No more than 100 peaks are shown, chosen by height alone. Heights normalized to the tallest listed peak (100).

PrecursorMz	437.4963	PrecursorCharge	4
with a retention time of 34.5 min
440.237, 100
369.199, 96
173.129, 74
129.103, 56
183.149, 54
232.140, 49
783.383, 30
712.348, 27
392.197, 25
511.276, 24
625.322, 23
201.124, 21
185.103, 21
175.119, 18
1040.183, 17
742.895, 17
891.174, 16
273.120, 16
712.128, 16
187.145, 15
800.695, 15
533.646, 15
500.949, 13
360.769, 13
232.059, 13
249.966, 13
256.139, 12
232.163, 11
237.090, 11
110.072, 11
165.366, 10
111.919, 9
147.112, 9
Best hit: PIKPQSLSIASNAAHGR, very strong
Error: +1.4 ppm | Intensity explained: 69% | Backbone bonds with an ion: 8 of 16 | From protein: Apoptosis-stimulating of p53 protein 1 (PPP1R13B, Q96KQ4) | Residues: 364-380 | Neutral mass: 1745.956 Da
Peak assignments:
y4: 440.237
y3: 369.199
int. SL-CO: 173.129
a2: 183.149
y2: 232.140
y8: 783.383
y7: 712.348
y8(2+): 392.197
y5: 511.276
y6: 625.322
int. SL: 201.124
y3(2+): 185.103
y1: 175.119
int. ASN: 273.120
y5(2+): 256.139
Imm-H: 110.072

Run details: Sample source (organism): Homo sapiens. Fragmentation by HCD.